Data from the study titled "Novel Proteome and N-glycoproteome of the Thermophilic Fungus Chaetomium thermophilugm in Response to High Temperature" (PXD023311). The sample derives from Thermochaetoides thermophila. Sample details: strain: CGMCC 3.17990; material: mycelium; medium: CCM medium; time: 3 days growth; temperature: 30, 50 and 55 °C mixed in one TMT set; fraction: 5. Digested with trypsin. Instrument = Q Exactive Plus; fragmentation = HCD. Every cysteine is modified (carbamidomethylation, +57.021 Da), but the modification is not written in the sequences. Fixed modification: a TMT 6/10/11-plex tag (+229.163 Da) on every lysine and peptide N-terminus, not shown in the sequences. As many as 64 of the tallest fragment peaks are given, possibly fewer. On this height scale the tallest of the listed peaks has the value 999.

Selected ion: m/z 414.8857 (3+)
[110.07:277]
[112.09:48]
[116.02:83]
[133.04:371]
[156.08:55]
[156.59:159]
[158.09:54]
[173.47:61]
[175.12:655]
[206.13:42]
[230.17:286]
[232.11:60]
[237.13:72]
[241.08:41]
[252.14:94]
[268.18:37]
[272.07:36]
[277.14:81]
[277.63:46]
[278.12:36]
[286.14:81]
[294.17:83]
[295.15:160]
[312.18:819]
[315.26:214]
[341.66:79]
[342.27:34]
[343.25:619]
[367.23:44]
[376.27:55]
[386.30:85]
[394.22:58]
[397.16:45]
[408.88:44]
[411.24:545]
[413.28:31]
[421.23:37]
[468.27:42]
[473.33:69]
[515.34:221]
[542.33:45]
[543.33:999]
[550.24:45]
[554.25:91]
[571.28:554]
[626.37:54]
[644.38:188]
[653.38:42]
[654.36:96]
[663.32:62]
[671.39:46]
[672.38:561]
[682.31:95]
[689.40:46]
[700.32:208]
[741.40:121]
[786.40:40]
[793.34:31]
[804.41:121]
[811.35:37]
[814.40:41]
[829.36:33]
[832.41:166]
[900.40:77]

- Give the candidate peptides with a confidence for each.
  IAEECVHR
ID confidence: firm

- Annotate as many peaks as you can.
  H immonium (110.07), R-NH3 immonium (112.09), C(cam) immonium (133.04), y2²⁺ (156.59), y1-NH3 (158.09), y1 (175.12), y3²⁺ (206.13), whole tag (230.17), int. VH (237.13), y4-NH3²⁺ (277.63), y4²⁺ (286.14), y2-H2O (294.17), y2-NH3 (295.15), y2 (312.18), a1 (315.26), y5-H2O²⁺ (341.66), b1 (343.25), a2 (386.30), y3-NH3 (394.22), int. CVH (397.16), precursor-H2O³⁺ (408.88), y3 (411.24), a3 (515.34), b3 (543.33), y4-NH3 (554.25), y4 (571.28), a4 (644.38), b4-H2O (654.36), b4 (672.38), y5-H2O (682.31), y5 (700.32), a5 (804.41), y6-H2O (811.35), b5-H2O (814.40), y6 (829.36), b5 (832.41), y7 (900.40)

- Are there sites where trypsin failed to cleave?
  Missed cleavages: none.